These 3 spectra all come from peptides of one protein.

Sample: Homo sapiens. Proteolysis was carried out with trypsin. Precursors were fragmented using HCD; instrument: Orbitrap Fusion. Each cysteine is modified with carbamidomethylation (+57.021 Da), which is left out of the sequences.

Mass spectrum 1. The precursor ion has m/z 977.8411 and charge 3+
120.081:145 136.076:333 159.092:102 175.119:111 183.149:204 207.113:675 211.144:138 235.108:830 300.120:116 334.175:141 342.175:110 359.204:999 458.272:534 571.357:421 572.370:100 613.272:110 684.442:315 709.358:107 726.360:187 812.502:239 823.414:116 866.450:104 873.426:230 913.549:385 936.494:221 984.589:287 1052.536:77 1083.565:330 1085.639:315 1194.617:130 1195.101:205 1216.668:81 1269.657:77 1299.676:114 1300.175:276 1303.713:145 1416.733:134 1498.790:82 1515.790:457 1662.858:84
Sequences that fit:
* AYVPLPTYHNLFPDSMTATQLLVPSR [almost certain, 99%]
Annotation:
359.204	y3
235.108	b2
207.113	a2
458.272	y4
1515.790	y14
571.357	y5
913.549	y8
136.076	imm. Y
1085.639	y10
684.442	y6
984.589	y9
1300.175	y23^2 M+1
812.502	y7
936.494	y17-H2O^2
183.149	internal PL-CO
726.360	internal PTYHNL
120.081	imm. F
1303.713	y12
334.175	b3
211.144	internal PL
1416.733	b12
1194.617	y21^2
300.120	internal PDS
823.414	y15-NH3^2
1299.676	y23^2
175.119	y1
613.272	internal PTYHN
342.175	y3-NH3
1662.858	y15
1216.668	y11
1269.657	b11

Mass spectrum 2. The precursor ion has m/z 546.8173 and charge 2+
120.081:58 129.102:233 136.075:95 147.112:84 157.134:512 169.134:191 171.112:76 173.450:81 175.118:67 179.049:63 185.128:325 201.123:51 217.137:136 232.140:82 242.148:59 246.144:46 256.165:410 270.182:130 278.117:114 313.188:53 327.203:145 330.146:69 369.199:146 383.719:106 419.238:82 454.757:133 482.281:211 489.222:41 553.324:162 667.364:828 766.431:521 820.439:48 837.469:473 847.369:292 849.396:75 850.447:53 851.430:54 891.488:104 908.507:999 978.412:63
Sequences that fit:
* AIAAVNALHGR [almost certain, 99%]
Annotation:
908.507	y9
667.364	y6
766.431	y7
157.134	a2
837.469	y8
256.165	b3
185.128	b2
482.281	y4
553.324	y5
369.199	y3
327.203	b4
454.757	y9^2
383.719	y7^2
419.238	y8^2
232.140	y2
171.112	internal AV
175.118	y1
242.148	internal AAV
820.439	y8-NH3

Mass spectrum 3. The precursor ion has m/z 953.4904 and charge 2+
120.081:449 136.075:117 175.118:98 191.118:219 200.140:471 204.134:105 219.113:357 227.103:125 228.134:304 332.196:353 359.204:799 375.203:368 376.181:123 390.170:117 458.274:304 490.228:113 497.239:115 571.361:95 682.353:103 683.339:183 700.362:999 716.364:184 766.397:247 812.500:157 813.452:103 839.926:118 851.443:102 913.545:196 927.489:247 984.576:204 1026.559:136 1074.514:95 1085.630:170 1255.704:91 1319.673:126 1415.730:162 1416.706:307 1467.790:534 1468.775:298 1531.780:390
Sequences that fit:
* NLFPDSM[Oxidation]TATQLLVPSR [almost certain, 99%]
Annotation:
359.204	y3
200.140	a2
120.081	imm. F
1531.780	y14
375.203	b3
1416.706	y13-H2O
228.134	b2
458.274	y4
766.397	y14^2
984.576	y9
913.545	y8
1085.630	y10
812.500	y7
839.926	y15^2
175.118	y1
571.361	y5
1255.704	y12-CH4SO

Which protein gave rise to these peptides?
RNA-binding protein 39 (RBM39, Q14498).

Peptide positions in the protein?
AIAAVNALHGR (484-494), AYVPLPTYHNLFPDSMTATQLLVPSR (504-529), NLFPDSMTATQLLVPSR (513-529).

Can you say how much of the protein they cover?
37 of 530 residues, which is 7%.